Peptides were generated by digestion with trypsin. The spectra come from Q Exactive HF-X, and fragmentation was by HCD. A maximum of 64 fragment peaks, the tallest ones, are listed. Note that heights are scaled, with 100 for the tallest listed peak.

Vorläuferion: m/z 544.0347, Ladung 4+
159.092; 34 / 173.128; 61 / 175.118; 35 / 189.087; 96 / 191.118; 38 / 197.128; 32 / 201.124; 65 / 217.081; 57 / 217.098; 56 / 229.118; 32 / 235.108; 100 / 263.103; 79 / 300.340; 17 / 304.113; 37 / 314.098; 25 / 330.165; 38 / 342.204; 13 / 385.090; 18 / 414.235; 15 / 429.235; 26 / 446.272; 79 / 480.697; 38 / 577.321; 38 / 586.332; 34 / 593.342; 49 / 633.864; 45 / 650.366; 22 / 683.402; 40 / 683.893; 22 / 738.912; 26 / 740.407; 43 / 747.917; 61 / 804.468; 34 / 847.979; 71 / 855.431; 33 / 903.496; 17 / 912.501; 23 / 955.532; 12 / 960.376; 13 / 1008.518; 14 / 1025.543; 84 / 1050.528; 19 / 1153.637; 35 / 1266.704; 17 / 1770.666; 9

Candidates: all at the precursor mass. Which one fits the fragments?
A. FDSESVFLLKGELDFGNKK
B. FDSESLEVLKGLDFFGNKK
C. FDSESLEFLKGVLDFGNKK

Candidate B. The counts of b and y ions that match are 6 for A, 14 for B and 8 for C.

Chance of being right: 0.99
Peak annotations: 446.272 [y4], 593.342 [y5], 740.407 [y6], 855.431 [y7], 1025.543 [y9], 1153.637 [y10], 577.321 [y10²⁺], 633.864 [y11²⁺], 683.402 [y12²⁺], 747.917 [y13²⁺], 804.468 [y14²⁺], 847.979 [y15²⁺], 912.501 [y16²⁺], 263.103 [b2], 1008.518 [y9-NH3], 738.912 [y13-H2O²⁺], 903.496 [y16-H2O²⁺], 235.108 [a2], 173.128 [int SL-CO], 189.087 [int SE-CO], 201.124 [int SL], 217.081 [int SE], 229.118 [int EV], 304.113 [int SES], 330.165 [int ESL], 342.204 [int LEV], 414.235 [int KGLD], 429.235 [int SLEV]